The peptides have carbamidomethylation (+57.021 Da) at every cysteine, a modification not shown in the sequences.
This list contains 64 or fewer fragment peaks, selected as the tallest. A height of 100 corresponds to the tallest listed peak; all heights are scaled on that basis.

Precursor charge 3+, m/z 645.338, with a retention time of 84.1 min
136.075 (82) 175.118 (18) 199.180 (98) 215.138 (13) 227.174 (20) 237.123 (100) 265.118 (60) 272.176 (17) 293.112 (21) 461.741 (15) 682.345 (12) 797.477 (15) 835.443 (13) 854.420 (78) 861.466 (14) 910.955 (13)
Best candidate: ILGTADAALADRVEEYAR - high
Modified residues: none | Calculated monoisotopic mass: 1932.9905 Da | Explained intensity: 71% | Backbone bonds with an ion: 5 of 17 | Protein match: N5-carboxyaminoimidazole ribonucleotide mutase (purE, A0A4Y4B8S4) | Position in protein: 137-154 | Measured neutral mass: 1932.992 Da | Residues the ladder does not order: G3-D6, A7-D11, R12-A17
Explained peaks: {"136.075": "imm Y", "175.118": "y1", "199.180": "a2", "227.174": "b2", "265.118": "internal EY-CO", "293.112": "internal EY", "461.741": "y7++", "682.345": "y12++", "854.420": "y16++", "910.955": "y17++"}

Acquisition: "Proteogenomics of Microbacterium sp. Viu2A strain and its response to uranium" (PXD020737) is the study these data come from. The analysed material came from Microbacterium sp. Experimental condition: strain: Viu2A. Protein cleavage by trypsin. The instrument was Q Exactive HF.